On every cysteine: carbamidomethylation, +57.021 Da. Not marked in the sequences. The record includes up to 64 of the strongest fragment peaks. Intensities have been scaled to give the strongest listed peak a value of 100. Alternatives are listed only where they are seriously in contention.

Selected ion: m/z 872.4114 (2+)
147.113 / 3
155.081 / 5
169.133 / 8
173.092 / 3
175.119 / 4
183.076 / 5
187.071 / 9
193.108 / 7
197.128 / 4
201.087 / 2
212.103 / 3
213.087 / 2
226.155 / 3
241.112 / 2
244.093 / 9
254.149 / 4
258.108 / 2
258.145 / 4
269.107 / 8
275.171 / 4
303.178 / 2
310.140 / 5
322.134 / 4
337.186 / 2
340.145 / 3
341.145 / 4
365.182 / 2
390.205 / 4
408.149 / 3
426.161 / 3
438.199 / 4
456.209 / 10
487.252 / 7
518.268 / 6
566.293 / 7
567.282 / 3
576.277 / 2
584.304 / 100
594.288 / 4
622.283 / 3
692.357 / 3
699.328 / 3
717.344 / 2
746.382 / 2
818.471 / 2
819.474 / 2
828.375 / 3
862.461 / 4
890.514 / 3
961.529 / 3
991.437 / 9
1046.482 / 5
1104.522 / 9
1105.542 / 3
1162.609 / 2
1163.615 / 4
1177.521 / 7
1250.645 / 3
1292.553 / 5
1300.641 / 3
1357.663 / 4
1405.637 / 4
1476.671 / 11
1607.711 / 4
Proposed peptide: EAGEGPVLYEDPPDQK (confidence 0.99)
Modified residues: none | Elemental formula: C76H114N18O29 | Theoretical neutral mass: 1742.7999 Da | Mass error: +4.8 ppm | Bonds covered: 12 of 15 | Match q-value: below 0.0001 | Protein's organism: Zalophus californianus
Matched peaks: 147.113: y1, 275.171: y2, 487.252: y4, 584.304: y5, 699.328: y6, 828.375: y7, 991.437: y8, 1104.522: y9, 1300.641: y11, 1357.663: y12, 201.087: b2, 258.108: b3, 258.145: y2-17, 566.293: y5-18, 567.282: y5-17, 183.076: b2-18, 426.161: b5-18, 622.283: b7-18, 173.092: a2, 155.081: GP internal, 169.133: PV-28 internal, 187.071: GE internal, 197.128: PV internal, 213.087: DP internal, 244.093: DQ internal, 254.149: GPV internal, 310.140: DPP internal, 341.145: PDQ internal, 438.199: PPDQ internal, 717.344: PVLYED internal
Probable second peptide in the scan: HMALDMGNEIDTQNR (2+, m/z 872.90): 175.119: y1, 269.107: b2, 340.145: b3, 518.268: y4, 746.382: y6, 1046.482: y9, 1177.521: y10, 1292.553: y11, 1405.637: y12, 1476.671: y13, 1607.711: y14

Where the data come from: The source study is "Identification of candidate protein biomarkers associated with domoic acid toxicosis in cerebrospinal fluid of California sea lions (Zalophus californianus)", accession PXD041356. The analysed material came from Zalophus californianus. Conditions of this sample: material: cerebrospinal fluid; setting: stranded animals in rehabilitation, collected post-mortem. The proteins underwent trypsin digestion. The mass spectrometer was Orbitrap Fusion Lumos.